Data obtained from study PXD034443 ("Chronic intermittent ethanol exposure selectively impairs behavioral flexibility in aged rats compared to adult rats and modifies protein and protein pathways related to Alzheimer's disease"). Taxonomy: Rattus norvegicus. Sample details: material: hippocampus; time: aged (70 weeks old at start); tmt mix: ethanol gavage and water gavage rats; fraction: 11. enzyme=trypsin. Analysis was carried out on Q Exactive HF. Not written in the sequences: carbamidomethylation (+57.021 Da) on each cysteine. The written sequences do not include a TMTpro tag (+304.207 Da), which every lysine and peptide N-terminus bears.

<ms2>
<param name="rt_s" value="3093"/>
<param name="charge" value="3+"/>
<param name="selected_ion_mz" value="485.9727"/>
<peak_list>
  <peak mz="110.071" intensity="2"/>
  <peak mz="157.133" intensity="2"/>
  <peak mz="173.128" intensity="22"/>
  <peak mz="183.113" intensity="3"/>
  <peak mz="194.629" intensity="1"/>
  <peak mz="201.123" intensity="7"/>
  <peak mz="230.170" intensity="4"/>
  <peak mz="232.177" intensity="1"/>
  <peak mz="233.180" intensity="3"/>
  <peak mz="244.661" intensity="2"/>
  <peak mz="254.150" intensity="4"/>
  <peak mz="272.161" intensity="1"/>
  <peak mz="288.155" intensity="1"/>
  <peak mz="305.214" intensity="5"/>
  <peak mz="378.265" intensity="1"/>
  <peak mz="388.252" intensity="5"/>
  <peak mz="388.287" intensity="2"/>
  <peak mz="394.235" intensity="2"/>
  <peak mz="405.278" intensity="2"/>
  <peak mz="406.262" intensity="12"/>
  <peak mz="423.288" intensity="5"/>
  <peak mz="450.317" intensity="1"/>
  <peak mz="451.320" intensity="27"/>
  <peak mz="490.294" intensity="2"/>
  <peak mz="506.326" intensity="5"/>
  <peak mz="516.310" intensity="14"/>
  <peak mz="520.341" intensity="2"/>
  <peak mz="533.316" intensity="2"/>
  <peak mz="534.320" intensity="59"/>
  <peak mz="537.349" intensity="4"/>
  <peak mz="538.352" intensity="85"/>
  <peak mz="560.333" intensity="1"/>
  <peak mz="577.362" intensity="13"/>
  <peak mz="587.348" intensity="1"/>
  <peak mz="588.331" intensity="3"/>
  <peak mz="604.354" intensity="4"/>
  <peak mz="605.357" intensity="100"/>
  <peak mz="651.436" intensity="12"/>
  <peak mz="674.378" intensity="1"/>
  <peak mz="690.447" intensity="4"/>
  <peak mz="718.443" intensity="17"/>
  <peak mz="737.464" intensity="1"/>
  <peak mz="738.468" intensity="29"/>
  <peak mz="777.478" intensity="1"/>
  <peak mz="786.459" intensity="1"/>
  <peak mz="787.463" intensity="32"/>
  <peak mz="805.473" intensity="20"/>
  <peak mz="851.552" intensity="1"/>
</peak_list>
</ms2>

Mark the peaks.
y1 (451.320) | y2 (538.352) | y3 (651.436) | y4 (738.468) | y5 (851.552) | b1 (406.262) | b2 (534.320) | b3 (605.357) | b4 (718.443) | b5 (805.473) | y2-H2O (520.341) | b2-H2O (516.310) | b3-H2O (587.348) | b3-NH3 (588.331) | b5-H2O (787.463) | a1 (378.265) | a2 (506.326) | a3 (577.362) | a4 (690.447) | a5 (777.478) | int. IS-CO (173.128) | int. IS-H2O (183.113) | int. IS (201.123) | int. AIS-H2O (254.150) | int. AIS (272.161) | int. SIS (288.155) | intact tag (305.214)

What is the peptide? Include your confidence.
TQAISISK
How sure: 99%

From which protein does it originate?
Huntingtin-interacting protein 1-related protein (Hip1r, Q99PW9), residues 42 to 49; the same sequence is also encoded elsewhere (other genes: 1).

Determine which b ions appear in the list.
b1, b2, b3, b4 and b5.

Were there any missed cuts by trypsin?
It has none.